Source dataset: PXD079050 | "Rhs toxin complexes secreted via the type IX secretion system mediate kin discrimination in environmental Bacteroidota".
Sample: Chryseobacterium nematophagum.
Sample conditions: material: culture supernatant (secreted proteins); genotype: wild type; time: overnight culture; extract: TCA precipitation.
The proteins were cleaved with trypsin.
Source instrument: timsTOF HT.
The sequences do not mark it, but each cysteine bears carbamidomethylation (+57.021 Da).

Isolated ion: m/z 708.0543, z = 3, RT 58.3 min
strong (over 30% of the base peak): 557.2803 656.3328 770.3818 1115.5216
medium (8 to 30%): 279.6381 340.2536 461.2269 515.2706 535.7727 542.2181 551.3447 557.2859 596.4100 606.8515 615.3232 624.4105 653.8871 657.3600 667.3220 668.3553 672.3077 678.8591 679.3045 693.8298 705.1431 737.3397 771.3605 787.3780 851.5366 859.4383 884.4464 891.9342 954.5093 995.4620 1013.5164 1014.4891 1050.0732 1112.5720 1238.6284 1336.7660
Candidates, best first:
- IIILGNLGGSNWIN[Deamidated]VPNNGR	moderate
- IIILGNLGGSN[Deamidated]WINVPNNGR	very low
Positional isomers that this scan does not fully resolve.
Observed mass: 2121.141 Da
Peak identities (top candidate): 557.2803 y5 | 656.3328 y6 +V | 771.3605 y7 +N[Deamidated] | 884.4464 y8 +I | 535.7727 y9 2+ +W | 891.9342 y17 2+ | 340.2536 b3 +III | 624.4105 b6 +LGN | 851.5366 b9 +LGG | 596.4100 a6